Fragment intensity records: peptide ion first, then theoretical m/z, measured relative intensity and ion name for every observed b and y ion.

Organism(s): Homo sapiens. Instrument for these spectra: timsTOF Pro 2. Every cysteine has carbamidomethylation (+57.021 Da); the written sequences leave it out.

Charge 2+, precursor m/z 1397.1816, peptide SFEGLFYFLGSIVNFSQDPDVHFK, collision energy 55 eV
431.240/38% [y3]
530.309/63% [y4]
534.256/18% [b5]
742.388/100% [y6]
1072.506/48% [y9]
1104.540/20% [b9]
1248.594/17% [b11]
1545.770/88% [y13]

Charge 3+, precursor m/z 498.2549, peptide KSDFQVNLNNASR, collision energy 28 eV
331.161/62% [b3]
333.188/17% [y3]
447.231/42% [y4]
561.274/63% [y5]
606.288/100% [b5]
705.357/63% [b6]
788.401/15% [y7]
887.469/58% [y8]

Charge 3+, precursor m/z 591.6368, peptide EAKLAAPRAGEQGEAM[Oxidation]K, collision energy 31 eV
442.266/21% [b4]
513.303/15% [b5]
584.340/16% [b6]
595.285/24% [y11 2+]
630.804/100% [y12 2+]
640.341/17% [b13 2+]
679.308/24% [y6]
681.393/24% [b7]
786.912/21% [y15 2+]
808.351/18% [y7]
1189.563/7% [y11]
1260.600/11% [y12]

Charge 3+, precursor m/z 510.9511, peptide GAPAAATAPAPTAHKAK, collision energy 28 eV
218.150/12% [y2]
297.156/30% [b4]
346.245/12% [y3]
368.193/6% [b5]
376.724/100% [y7 2+]
412.243/22% [y8 2+]
439.230/13% [b6]
460.769/47% [y9 2+]
483.304/13% [y4]
496.288/18% [y10 2+]
546.812/7% [y11 2+]
554.341/34% [y5]
582.330/42% [y12 2+]
593.304/14% [b14 2+]
617.849/23% [y13 2+]
653.367/13% [y14 2+]
655.389/32% [y6]
701.894/20% [y15 2+]
752.441/63% [y7]
823.478/15% [y8]
920.531/40% [y9]
991.568/3% [y10]
1092.616/3% [y11]
1163.653/3% [y12]
1305.727/3% [y14]

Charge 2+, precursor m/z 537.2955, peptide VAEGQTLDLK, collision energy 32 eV
260.197/41% [y2]
375.224/73% [y3]
488.308/100% [y4]
589.356/58% [y5]
717.414/20% [y6]
774.436/61% [y7]
903.478/40% [y8]
974.515/74% [y9]